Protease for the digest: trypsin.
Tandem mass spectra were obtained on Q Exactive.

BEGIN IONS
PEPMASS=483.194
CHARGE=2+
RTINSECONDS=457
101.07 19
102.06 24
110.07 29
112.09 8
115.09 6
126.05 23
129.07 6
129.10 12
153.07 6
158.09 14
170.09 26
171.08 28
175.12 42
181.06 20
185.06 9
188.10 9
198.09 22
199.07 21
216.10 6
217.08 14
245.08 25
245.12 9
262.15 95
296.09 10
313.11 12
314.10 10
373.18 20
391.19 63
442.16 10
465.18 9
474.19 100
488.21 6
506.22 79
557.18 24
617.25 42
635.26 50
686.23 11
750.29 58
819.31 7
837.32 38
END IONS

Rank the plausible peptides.
QSDEDESR - high, 99%

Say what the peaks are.
* 175.12 = y1
* 262.15 = y2
* 391.19 = y3
* 506.22 = y4
* 635.26 = y5
* 750.29 = y6
* 837.32 = y7
* 216.10 = b2
* 158.09 = y1-NH3
* 245.12 = y2-NH3
* 373.18 = y3-H2O
* 488.21 = y4-H2O
* 617.25 = y5-H2O
* 819.31 = y7-H2O
* 198.09 = b2-H2O
* 199.07 = b2-NH3
* 313.11 = b3-H2O
* 314.10 = b3-NH3
* 442.16 = b4-H2O
* 557.18 = b5-H2O
* 686.23 = b6-H2O
* 101.07 = a1
* 188.10 = a2
* 474.19 = prec-H2O^2
* 217.08 = int(ES)
* 245.08 = int(DE)
* 102.06 = imm(E)
* 112.09 = imm(R-NH3)

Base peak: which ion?
The peak at m/z 474.19 comes from prec-H2O^2, that is, the whole peptide after loss of water.

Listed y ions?
y1, y2, y3, y4, y5, y6 and y7.

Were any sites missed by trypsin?
Zero.

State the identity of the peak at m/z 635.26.
m/z 635.26: y5, the last 5 residues (EDESR), charge 1+.